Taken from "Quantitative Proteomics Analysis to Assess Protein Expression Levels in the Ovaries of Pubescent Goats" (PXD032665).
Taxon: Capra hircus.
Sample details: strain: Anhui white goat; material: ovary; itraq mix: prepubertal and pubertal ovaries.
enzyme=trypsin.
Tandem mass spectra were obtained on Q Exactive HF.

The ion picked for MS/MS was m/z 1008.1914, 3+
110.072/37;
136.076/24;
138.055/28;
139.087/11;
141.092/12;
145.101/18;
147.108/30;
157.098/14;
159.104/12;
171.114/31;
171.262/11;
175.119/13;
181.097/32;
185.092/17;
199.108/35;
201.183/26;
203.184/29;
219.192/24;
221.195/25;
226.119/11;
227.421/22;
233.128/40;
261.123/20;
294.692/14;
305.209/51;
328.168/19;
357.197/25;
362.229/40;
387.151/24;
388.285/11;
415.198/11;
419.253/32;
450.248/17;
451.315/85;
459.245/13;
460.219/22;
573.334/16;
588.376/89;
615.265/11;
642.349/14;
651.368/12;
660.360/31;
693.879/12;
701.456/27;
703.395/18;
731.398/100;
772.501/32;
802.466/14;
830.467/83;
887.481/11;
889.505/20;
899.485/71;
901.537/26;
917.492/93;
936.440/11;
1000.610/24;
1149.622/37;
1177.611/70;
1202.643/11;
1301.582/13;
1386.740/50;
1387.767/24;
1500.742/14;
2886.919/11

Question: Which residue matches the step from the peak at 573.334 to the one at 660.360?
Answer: Delta = 87.026; match: serine (S) (residue mass 87.032).

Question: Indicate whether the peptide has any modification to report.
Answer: Yes. What should be reported: an iTRAQ 8-plex tag on the N-terminus and an iTRAQ 8-plex tag on K24.

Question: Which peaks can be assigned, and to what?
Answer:
451.315	y1
588.376	y2
294.692	y2^2
701.456	y3
772.501	y4
901.537	y5
1000.610	y6
1386.740	y10
693.879	y10^2
362.229	b1
419.253	b2
573.334	b4
660.360	b5
731.398	b6
830.467	b7
917.492	b8
1177.611	b10
642.349	b5-18
899.485	b8-18
802.466	a7
889.505	a8
1149.622	a10
157.098	SP-28 internal
171.114	AV internal
181.097	PT-18 internal
185.092	SP internal
199.108	PT internal
233.128	PY-28 internal
261.123	PY internal
387.151	PSSD internal
460.219	PTFN internal
110.072	immonium H
136.076	immonium Y

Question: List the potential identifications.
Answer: {"[iTRAQ8plex]-GGPGSAVSPYPTFNPSSDVEALHK[iTRAQ8plex]": 0.99}

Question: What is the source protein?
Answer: Annexin (A0A8C2QWT8), residues 62 to 85; it is shared, with other genes numbering 2.

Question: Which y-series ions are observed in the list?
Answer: y1, y2, y3, y4, y5, y6 and y10.

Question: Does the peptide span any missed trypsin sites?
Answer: No site was missed.